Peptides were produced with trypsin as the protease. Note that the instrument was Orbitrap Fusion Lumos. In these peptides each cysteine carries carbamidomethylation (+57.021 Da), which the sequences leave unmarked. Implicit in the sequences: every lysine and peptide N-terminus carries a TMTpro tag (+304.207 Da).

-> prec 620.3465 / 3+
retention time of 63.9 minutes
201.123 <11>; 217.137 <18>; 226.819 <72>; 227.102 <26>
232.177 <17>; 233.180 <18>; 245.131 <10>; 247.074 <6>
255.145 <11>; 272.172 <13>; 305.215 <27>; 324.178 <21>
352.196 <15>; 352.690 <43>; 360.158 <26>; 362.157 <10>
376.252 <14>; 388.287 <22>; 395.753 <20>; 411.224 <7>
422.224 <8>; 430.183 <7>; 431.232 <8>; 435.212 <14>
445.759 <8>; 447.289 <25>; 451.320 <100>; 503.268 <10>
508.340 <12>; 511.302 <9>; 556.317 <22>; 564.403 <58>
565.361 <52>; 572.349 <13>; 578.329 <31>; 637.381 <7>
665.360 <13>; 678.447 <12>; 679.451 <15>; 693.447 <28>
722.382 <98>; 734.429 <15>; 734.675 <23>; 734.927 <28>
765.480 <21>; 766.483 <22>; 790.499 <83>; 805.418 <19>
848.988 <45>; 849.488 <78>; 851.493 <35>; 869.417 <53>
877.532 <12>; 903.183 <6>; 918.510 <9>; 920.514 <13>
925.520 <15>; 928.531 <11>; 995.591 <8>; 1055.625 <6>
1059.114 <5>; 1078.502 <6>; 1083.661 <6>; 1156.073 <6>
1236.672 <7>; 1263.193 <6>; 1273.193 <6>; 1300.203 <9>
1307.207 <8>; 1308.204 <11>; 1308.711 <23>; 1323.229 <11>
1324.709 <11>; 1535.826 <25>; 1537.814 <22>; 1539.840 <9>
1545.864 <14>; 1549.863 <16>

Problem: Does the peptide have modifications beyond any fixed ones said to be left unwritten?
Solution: Affirmative: oxidation on M6.

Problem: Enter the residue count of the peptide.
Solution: The peptide has 12 residues.

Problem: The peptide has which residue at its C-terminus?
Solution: Lysine, symbol K.

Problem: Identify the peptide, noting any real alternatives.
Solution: AAMSGM[Oxidation]LSPELK
Est. probability: 0.99

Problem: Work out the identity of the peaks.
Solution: {"cleaved tag": 305.215, "b1": 376.252, "y4++": 395.753, "b2": 447.289, "y1": 451.320, "y2": 564.403, "b3": 578.329, "b4": 665.360, "y3": 693.447, "b5": 722.382, "y4": 790.499, "b6-CH4SO": 805.418, "b6": 869.417, "y5": 877.532}

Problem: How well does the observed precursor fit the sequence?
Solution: theoretical_mz=620.3469; error=-0.7 ppm.

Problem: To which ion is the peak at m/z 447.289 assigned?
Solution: The peak at m/z 447.289 belongs to b2, i.e. the first 2 residues (AA), charge 1+.